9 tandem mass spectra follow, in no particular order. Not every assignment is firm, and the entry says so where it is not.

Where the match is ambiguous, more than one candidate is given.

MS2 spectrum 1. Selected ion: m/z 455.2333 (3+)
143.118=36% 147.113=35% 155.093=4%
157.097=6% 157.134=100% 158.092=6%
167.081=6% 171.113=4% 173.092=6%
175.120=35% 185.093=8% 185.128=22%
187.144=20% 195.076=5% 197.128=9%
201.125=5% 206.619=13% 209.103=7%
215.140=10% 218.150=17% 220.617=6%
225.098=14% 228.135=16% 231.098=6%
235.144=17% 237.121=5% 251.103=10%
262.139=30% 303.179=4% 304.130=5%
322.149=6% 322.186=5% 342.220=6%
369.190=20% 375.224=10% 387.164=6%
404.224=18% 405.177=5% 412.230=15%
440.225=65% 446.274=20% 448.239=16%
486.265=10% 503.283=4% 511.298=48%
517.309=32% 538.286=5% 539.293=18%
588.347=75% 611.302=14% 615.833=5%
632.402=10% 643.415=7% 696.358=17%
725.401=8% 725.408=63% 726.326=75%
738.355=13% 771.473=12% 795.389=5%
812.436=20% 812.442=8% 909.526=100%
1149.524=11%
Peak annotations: no assignments
Putative IDs: no peptide assigned

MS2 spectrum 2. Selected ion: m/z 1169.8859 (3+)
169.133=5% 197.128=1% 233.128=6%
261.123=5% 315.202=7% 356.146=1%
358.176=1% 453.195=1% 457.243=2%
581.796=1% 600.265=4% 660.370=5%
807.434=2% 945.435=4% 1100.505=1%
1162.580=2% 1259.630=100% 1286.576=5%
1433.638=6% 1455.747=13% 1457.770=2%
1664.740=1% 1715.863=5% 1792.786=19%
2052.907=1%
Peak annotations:
| m/z | ion |
|---|---|
| 315.20 | y3 |
| 660.37 | y6 |
| 807.43 | y7 |
| 1162.58 | y10 |
| 581.80 | y10 2+ |
| 1259.63 | y11 |
| 1455.75 | y13 |
| 1715.86 | y15 |
| 1100.51 | b10 |
| 1286.58 | b11 |
| 1433.64 | b12 |
| 1792.79 | b15 |
| 945.44 | b16 2+ |
| 2052.91 | b17 |
| 169.13 | int PV-CO |
| 197.13 | int PV |
| 233.13 | int PY-CO |
| 261.12 | int PY |
| 356.15 | int EEP |
| 358.18 | int PYP |
| 453.20 | int PPEE |
| 457.24 | int PYPV |
| 600.27 | int PPEEF |
Putative IDs:
#1 FSATQALDHEWFTEEPYPVPPEEFPTFPAK (90%)
PTMs: none
Matched intensity: 98%
Bond coverage: 11 of 29
Protein's organism: Caenorhabditis elegans

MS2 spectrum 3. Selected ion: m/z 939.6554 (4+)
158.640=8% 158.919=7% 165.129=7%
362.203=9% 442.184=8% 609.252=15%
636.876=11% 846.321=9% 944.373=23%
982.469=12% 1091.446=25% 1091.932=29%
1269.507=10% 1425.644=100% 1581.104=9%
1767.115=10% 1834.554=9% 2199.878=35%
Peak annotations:
| m/z | ion |
|---|---|
| 362.20 | y3 |
| 982.47 | y9 |
| 1425.64 | y13 |
| 944.37 | b16 2+ |
| 2199.88 | b19-H2O |
Putative IDs:
#1 MVDSNHPDYSHEC(cam)SIDQTTIPSQMGSNQYASQK (60%)

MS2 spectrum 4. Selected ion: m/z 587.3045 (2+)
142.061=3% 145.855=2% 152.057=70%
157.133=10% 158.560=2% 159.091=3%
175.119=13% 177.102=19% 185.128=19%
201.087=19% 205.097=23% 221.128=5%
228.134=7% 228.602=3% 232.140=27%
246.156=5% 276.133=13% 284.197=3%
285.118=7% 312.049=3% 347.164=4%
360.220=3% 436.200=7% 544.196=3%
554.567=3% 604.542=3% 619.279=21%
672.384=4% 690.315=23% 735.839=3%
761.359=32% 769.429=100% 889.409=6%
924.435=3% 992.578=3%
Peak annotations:
| m/z | ion |
|---|---|
| 175.12 | y1 |
| 672.38 | y6 |
| 769.43 | y7 |
| 205.10 | b2 |
| 276.13 | b3 |
| 177.10 | a2 |
Putative IDs:
#1 GFAEPGAQQLR (70%)

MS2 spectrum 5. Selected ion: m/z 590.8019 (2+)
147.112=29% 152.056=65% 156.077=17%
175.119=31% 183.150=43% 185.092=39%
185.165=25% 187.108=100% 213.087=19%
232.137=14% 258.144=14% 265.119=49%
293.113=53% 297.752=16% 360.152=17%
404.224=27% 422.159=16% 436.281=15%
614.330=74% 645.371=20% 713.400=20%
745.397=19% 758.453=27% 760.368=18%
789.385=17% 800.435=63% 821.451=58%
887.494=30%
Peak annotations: no assignments
Putative IDs: unknown

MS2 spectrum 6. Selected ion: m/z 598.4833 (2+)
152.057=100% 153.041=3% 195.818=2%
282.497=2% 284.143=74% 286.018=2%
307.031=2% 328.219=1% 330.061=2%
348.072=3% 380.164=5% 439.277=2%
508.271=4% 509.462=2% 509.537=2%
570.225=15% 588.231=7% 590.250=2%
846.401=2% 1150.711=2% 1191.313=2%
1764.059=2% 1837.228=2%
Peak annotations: no assignments
Putative IDs: no confident match

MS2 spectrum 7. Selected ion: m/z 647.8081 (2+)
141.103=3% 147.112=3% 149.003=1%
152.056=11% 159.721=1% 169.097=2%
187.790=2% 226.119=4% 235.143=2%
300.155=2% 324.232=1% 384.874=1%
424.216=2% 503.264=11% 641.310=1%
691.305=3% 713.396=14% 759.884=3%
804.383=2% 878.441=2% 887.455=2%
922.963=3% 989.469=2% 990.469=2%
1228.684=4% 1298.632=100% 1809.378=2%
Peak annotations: no assignments
Putative IDs: no reliable match

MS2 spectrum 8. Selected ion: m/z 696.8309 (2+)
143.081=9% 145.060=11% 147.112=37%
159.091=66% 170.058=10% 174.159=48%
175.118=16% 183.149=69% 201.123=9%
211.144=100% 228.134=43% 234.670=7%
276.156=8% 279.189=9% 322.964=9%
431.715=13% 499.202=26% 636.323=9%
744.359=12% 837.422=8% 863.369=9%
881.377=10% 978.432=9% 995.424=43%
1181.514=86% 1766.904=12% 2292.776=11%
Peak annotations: no assignments
Putative IDs: not identified

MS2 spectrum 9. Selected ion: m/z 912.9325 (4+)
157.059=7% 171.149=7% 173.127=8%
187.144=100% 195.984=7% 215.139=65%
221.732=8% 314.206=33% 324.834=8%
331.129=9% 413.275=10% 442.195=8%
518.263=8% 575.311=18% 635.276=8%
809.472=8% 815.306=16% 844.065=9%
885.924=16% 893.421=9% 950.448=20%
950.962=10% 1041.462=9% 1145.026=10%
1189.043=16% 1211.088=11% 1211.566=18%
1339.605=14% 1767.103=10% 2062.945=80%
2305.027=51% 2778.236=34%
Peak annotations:
| m/z | ion |
|---|---|
| 575.31 | y5 |
| 518.26 | y9 2+ |
| 885.92 | y15 2+ |
| 950.45 | y16 2+ |
| 2062.95 | y17 |
| 1189.04 | y20 2+ |
| 2778.24 | y24 |
| 215.14 | b2 |
| 314.21 | b3 |
| 413.28 | b4 |
| 187.14 | a2 |
Putative IDs:
#1 TIVVSGNSLTNDAADQYESMEQFIHSHVADIEK (90%)
PTMs: none
Matched intensity: 62%
Bond coverage: 10 of 32
Protein's organism: Caenorhabditis elegans

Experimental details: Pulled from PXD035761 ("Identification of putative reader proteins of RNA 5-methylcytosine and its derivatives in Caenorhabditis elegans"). Material from Caenorhabditis elegans was analysed. Proteins were proteolysed with trypsin. These spectra were measured on Q Exactive. Multiply charged fragments may be listed at their singly charged m/z, since the data were charge-deconvoluted.